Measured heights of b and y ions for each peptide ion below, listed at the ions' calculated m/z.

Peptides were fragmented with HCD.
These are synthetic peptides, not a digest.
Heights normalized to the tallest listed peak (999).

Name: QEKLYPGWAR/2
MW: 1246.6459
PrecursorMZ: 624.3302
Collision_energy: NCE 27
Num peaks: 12
175.119 89 y1+
246.156 28 y2+
258.108 97 b2+
489.257 42 y4+
495.780 213 y8++
499.287 91 b4+
560.301 53 y9++
586.310 999 y5+
662.351 75 b5+
749.373 538 y6+
862.457 402 y7+
990.552 233 y8+

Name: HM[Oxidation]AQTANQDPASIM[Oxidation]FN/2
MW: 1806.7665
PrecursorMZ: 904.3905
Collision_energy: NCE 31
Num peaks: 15
133.061 58 y1+
280.129 330 y2+
285.102 161 b2+
427.165 462 y3+
507.209 111 b9++
555.735 167 b10++
585.245 141 b5+
656.282 181 b6+
770.325 221 b7+
795.371 299 y7+
898.384 224 b8+
1013.411 999 b9+
1181.500 211 b11+
1268.532 153 b12+
1381.616 200 b13+

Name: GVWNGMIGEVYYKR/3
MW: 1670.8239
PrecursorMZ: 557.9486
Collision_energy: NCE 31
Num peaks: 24
157.097 275 b2+
175.119 163 y1+
303.214 77 y2+
315.174 77 y4++
343.176 50 b3+
364.708 136 y5++
429.229 24 y6++
457.740 294 y7++
466.277 175 y3+
514.282 409 y8++
579.802 110 y9++
608.313 526 y10++
629.341 397 y4+
665.335 303 y11++
728.409 287 y5+
749.363 32 b13++
758.365 280 b7+
758.374 280 y12++
857.452 161 y6+
914.473 999 y7+
1027.557 386 y8+
1158.598 42 y9+
1215.619 110 y10+
1329.662 27 y11+

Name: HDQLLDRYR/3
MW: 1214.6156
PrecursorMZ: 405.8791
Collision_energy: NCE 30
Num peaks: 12
175.119 273 y1+
247.622 17 b4++
247.645 345 y3++
253.093 174 b2+
305.159 13 y4++
338.182 85 y2+
361.701 40 y5++
381.152 88 b3+
418.243 62 y6++
439.728 25 b7++
482.272 549 y7++
539.786 999 y8++

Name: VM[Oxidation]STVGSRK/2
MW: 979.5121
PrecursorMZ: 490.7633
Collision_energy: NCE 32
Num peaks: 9
147.113 542 y1+
247.111 324 b2+
441.229 394 y8++
447.267 303 y4+
546.336 173 y5+
647.383 140 y6+
734.416 999 y7+
834.414 64 b8+
881.451 81 y8+

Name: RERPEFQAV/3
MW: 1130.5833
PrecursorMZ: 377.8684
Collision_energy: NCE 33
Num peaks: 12
118.086 611 y1+
189.123 201 y2+
221.630 36 b3++
286.151 55 b2+
334.677 817 b5++
408.212 579 b6++
442.252 59 b3+
472.241 999 b7++
507.759 65 b8++
539.305 35 b4+
815.416 51 b6+
943.474 36 b7+

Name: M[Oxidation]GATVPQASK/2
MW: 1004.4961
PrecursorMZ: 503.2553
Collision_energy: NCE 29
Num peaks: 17
147.113 39 y1+
205.064 370 b2+
234.145 87 y2+
265.650 9 y5++
276.101 256 b3+
305.182 102 y3+
315.184 2 y6++
377.149 63 b4+
433.241 24 y4+
476.217 35 b5+
530.293 999 y5+
629.362 166 y6+
701.329 5 b7+
730.409 446 y7+
772.366 3 b8+
801.446 131 y8+
858.468 143 y9+

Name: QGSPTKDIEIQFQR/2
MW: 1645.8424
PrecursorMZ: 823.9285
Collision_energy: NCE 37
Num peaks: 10
175.119 734 y1+
450.246 304 y3+
578.305 253 y4+
691.389 393 y5+
820.431 673 y6+
933.515 791 y7+
1048.542 999 y8+
1176.637 354 y9+
1344.679 250 b12+
1374.738 278 y11+